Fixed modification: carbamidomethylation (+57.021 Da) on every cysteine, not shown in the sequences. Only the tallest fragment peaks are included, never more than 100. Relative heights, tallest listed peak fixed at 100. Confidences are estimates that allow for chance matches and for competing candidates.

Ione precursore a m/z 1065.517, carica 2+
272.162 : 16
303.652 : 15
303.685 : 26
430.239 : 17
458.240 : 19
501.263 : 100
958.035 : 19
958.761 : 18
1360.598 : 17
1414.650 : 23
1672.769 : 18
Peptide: TIGWIAQWNEMIADPEQK
Chance of being right: 0.60
Precursor neutral mass: 2129.019 Da
Matched peaks: b3 272.162, a4 430.239, b4 458.240, y4 501.263, y11 1360.598, y14 1672.769

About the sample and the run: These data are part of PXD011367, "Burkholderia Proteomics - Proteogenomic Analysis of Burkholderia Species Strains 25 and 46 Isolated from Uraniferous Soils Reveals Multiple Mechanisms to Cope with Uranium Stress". The sample derives from Burkholderia sp. H5.7(2011). Enzyme used for proteolysis: trypsin. Instrument = Q Exactive.